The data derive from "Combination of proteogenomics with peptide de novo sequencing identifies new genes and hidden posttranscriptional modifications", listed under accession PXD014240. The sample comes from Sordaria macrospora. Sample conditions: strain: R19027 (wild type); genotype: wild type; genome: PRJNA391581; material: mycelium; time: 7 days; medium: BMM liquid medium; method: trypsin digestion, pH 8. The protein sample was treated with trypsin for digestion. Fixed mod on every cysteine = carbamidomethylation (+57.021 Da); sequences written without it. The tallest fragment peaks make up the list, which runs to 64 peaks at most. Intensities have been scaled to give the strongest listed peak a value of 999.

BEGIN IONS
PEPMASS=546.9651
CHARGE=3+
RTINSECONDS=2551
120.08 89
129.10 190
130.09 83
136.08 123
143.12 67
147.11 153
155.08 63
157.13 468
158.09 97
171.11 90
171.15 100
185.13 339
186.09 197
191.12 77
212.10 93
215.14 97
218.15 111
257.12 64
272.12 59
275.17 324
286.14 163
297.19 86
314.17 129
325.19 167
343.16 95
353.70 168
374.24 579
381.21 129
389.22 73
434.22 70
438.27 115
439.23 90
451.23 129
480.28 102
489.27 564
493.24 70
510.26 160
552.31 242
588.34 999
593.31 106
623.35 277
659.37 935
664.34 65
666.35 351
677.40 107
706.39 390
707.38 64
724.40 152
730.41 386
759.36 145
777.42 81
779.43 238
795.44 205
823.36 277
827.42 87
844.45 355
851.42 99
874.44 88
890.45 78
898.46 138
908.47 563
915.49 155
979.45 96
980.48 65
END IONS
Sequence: IPGAVNATANAAVDVGAK (confidence 99%)
Mods: none
Molecular formula: C70H119N21O24
Theoretical neutral mass: 1637.8737 Da
Share of listed intensity explained: 64%
Bonds covered: 13 of 17
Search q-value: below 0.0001
Source protein: Uncharacterized protein (SMACR_06292, A0A8S8ZWH9)
Location: 350-367
Protein's organism: Sordaria macrospora
Residues the ladder does not order: I1-V5
Fragment annotation:
- y6, 588.34
- y7, 659.37
- y4, 374.24
- y5, 489.27
- b8-H2O, 706.39
- y8, 730.41
- y9, 844.45
- y3, 275.17
- b7, 623.35
- b6, 552.31
- b9, 795.44
- int. NA, 186.09
- y1-H2O, 129.10
- int. PGAV, 325.19
- int. AVD, 286.14
- int. PGAVNA, 510.26
- y10, 915.49
- y1, 147.11
- b8, 724.40
- y10-NH3, 898.46
- int. VDV, 314.17
- b5, 438.27
- y2, 218.15
- int. NA-CO, 158.09
- int. DVGA, 343.16
- int. AV, 171.11
- int. PGAVN, 439.23
- y9-NH3, 827.42
- y1-NH3, 130.09
- b9-H2O, 777.42
- int. AV-CO, 143.12
- int. ANA, 257.12
- int. PG, 155.08
- int. DVG, 272.12